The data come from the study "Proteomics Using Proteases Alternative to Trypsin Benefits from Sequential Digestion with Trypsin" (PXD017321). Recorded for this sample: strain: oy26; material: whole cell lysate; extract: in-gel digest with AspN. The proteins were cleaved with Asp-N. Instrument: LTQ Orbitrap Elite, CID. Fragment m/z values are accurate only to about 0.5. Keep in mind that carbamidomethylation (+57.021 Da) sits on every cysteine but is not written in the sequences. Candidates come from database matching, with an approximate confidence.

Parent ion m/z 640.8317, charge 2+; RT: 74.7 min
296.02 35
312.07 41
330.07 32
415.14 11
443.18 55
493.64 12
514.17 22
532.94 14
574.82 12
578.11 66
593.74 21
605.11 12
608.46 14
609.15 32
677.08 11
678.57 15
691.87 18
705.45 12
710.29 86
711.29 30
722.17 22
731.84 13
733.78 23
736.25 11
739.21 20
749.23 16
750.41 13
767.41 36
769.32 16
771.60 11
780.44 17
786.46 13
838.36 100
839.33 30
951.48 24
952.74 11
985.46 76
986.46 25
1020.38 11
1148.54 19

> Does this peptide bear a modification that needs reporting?
Yes, oxidation on M9.

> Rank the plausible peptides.
#1 DTLLKPVAM[Oxidation]YN 0.99

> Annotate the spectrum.
296.02 is y2, 312.07 is b3-H2O, 330.07 is b3, 415.14 is a4, 443.18 is b4 or y3, 514.17 is y4, 532.94 is y9++, 710.29 is y6, 711.29 is y6 isotope, 767.41 is b7, 838.36 is y7, 839.33 is y7 isotope, 951.48 is y8, 985.46 is b9, 986.46 is b9 isotope, 1148.54 is b10